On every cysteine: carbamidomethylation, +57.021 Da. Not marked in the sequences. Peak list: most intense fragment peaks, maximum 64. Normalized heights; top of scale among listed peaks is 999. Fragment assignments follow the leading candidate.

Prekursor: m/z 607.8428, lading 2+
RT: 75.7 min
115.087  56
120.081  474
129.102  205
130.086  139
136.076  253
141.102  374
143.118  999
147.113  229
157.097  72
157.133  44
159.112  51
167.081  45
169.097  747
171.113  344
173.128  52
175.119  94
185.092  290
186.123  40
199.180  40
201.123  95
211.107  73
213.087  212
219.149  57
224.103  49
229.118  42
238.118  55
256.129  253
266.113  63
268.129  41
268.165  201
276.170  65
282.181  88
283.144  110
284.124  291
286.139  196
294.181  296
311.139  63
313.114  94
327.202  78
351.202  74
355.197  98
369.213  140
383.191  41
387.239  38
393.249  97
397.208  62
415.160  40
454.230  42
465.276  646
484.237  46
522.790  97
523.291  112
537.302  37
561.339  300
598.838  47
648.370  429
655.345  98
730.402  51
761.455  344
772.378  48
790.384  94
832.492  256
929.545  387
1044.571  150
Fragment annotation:
imm F 120.08
y1-H2O 129.10
y1-NH3 130.09
int(PA-CO) 141.10
a2 143.12
y1 147.11
int(SP-CO) 157.10
int(SP-H2O) 167.08
int(PA) 169.10
b2 171.11
int(LS-CO) 173.13
int(SP) 185.09
int(LS) 201.12
int(DP) 213.09
int(ID) 229.12
int(SPA-H2O) 238.12
int(SPA) 256.13
b3-H2O 268.13
int(PAV) 268.17
y2-H2O 276.17
int(PAL) 282.18
int(DPA) 284.12
b3 286.14
y2 294.18
a4 355.20
int(PALS) 369.21
b4 383.19
y3 393.25
int(IDPA) 397.21
b5 454.23
y9^2 465.28
y10^2 522.79
y10^2 M+1 523.29
int(PALSPA) 537.30
y5 561.34
precursor-H2O^2 598.84
y6 648.37
y7 761.46
y8 832.49
y9 929.55
y10 1044.57
Suggested sequence: GIDPALSPAVFK
Match probability: 99%
Modifications: none
Elemental formula: C57H91N13O16
Monoisotopic mass: 1213.6707 Da
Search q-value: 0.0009
Protein: Nuclear pore protein (bma-npp-13, A0A0K0JN01)
Location: 404-415
Taxon: Brugia malayi
Observed mass: 1213.671 Da
Termini: one end was not made by the enzyme
Order not fixed by the main ion series: G1-I2, P8-A9

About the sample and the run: Sample species: Brugia malayi. Conditions of this sample: material: microfilariae; time: microfilariae; treatment: PNGase F deglycosylation in 18O water; extract: total tryptic peptides (no enrichment). Cleaved with trypsin. Spectra were acquired by HCD fragmentation; the instrument was Q Exactive.